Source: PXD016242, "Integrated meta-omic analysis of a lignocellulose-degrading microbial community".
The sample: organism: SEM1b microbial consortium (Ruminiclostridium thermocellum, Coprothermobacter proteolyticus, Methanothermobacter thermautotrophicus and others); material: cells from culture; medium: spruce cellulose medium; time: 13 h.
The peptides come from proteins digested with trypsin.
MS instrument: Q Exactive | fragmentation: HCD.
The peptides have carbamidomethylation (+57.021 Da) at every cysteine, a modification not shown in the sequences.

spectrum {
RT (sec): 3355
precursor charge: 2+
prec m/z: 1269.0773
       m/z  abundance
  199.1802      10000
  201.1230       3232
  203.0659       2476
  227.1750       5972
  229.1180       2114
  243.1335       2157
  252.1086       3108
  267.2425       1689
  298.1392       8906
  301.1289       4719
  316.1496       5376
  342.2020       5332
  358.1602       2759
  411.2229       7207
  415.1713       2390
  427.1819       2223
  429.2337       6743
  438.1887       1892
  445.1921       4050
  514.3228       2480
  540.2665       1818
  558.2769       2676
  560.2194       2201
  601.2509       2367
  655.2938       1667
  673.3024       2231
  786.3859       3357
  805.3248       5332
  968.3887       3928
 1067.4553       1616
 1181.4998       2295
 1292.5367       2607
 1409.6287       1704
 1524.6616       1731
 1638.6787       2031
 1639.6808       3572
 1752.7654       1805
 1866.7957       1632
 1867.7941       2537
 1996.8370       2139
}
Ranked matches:
* LIDSLEDLDDVQNVYHNWYGE: 0.98
Formula: C113H161N27O40
Monoisotopic mass: 2536.1394 Da
Explained intensity: 82%
Source protein: Probable transcriptional regulatory protein Cthe_2075 (Cthe_2075, A3DH53)
Location: 222-242
Organism: Acetivibrio thermocellus
Neutral mass: 2536.140 Da
Order taken from the database: L5-E6, D9-Q12, H16-E21
Interpreted peaks: 199.1802 [a(2)], 201.1230 [int SL], 203.0659 [int DS], 227.1750 [b(2)], 229.1180 [int ID], 243.1335 [int LE], 252.1086 [int HN], 298.1392 [int IDS-H2O], 301.1289 [int YH], 316.1496 [int IDS], 342.2020 [b(3)], 358.1602 [int LED], 411.2229 [b(4)-H2O], 415.1713 [int YHN], 429.2337 [b(4)], 438.1887 [int HNW], 445.1921 [int DSLE], 601.2509 [int YHNW], 786.3859 [b(7)], 805.3248 [y(6)], 968.3887 [y(7)], 1067.4553 [y(8)], 1181.4998 [y(9)], 1292.5367 [y(10)-NH3], 1638.6787 [y(13)], 1639.6808 [y(13) isotope], 1866.7957 [y(15)], 1867.7941 [y(15) isotope]